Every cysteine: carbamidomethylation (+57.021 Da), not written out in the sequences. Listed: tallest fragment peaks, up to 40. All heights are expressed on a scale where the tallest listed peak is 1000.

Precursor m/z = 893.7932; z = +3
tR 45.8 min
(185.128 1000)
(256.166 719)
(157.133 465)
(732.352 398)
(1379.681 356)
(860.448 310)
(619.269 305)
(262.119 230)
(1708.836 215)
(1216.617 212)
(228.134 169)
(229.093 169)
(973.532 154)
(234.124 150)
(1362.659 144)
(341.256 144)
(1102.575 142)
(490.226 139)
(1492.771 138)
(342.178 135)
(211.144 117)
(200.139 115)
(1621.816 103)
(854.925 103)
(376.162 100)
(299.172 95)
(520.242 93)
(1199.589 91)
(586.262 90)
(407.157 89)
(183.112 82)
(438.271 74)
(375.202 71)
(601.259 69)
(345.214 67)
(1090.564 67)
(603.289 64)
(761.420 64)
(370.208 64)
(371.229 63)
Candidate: LAAINFNNLSEIYNELKIENNDK (confidence 99%)
Calculated mass: 2678.3552 Da | Share of listed intensity explained: 90% | Bonds covered: 13 of 22 | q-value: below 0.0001 | Measured neutral mass: 2678.358 Da | Order taken from the database: L1-A2, I4-L9, N20-K23
Annotated peaks: 490.23: y4 | 619.27: y5 | 732.35: y6 | 860.45: y7 | 973.53: y8 | 1102.58: y9 | 1216.62: y10 | 1379.68: y11 | 1492.77: y12 | 1621.82: y13 | 1708.84: y14 | 854.93: y14^2 | 185.13: b2 | 256.17: b3 | 601.26: y5-H2O | 1199.59: y10-NH3 | 1362.66: y11-NH3 | 157.13: a2 | 200.14: int IN-CO | 228.13: int IN | 229.09: int NN | 234.12: int NF-CO | 262.12: int NF | 299.17: int AIN | 342.18: int NNL | 370.21: int AAIN | 371.23: int ELK | 375.20: int INF | 376.16: int NFN | 407.16: int YNE | 520.24: int EIYN

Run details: The sample under study is from Flavobacterium johnsoniae UW101. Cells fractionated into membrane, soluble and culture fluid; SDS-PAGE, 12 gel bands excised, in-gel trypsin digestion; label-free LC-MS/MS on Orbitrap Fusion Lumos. Conditions of this sample: strain: UW101; extract: SDS-PAGE gel bands, trypsin digest. The digestion used trypsin. These spectra were measured on Orbitrap Fusion Lumos.